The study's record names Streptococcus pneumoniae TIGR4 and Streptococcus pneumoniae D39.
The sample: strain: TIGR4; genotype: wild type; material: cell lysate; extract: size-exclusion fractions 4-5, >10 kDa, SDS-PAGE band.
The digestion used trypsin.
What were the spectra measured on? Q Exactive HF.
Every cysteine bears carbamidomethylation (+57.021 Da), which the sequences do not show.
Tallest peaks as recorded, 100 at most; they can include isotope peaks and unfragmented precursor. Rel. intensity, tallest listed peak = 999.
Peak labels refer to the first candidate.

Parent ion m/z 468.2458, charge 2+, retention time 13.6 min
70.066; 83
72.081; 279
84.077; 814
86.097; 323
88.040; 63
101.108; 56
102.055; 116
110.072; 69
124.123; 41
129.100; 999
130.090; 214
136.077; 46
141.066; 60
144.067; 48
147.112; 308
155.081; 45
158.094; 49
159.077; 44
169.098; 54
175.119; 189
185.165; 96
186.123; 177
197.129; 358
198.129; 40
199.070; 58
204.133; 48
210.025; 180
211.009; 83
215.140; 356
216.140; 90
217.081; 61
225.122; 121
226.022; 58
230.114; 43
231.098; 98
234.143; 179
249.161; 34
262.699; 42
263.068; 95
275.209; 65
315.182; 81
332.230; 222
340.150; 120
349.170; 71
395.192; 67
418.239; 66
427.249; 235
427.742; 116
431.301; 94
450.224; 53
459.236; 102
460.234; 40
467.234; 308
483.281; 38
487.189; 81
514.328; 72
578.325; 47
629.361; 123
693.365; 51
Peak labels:
72.081	Imm-V
86.097	Imm-L/I
88.040	Imm-D
101.108	Imm-K
102.055	a1
147.112	y1
215.140	a2
225.122	b2-H2O
275.209	y2
332.230	y3
340.150	b3-H2O
395.192	b7²⁺
431.301	y4
459.236	parent-H2O²⁺
487.189	b4-H2O
578.325	y5
629.361	y6-CH4SO
693.365	y6
Candidate: ELDM[Oxidation]VGKK - 99%
Chemical formula: C39H70N10O14S; Protein match: Valine--tRNA ligase (valS, Q97S45); Location: 832-839; Species: Streptococcus pneumoniae; Residues whose order the peaks leave open: E1-L2